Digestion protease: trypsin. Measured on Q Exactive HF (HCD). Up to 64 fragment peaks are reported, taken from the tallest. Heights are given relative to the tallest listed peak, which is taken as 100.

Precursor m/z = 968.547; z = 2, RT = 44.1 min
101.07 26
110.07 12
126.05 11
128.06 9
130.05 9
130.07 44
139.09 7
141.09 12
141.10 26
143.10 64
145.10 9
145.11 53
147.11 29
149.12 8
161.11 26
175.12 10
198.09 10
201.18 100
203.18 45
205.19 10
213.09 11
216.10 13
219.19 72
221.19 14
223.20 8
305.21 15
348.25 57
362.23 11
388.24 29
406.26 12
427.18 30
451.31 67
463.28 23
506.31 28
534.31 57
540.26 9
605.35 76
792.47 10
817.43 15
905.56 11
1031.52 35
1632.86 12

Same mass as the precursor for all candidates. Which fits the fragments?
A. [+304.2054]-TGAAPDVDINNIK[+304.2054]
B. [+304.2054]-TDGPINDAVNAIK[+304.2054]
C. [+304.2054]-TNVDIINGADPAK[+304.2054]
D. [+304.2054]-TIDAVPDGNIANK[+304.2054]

A, which is [+304.2054]-TGAAPDVDINNIK[+304.2054]. Matched b and y ions: 9 for A, 2 for B, 2 for C and 2 for D.

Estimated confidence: 99%
Identified fragments: 305.21 [intact tag], 406.26 [b1], 427.18 [internal PDVD], 451.31 [y1], 463.28 [b2], 506.31 [a3], 534.31 [b3], 605.35 [b4], 792.47 [y4], 817.43 [b6], 905.56 [y5], 1031.52 [b8]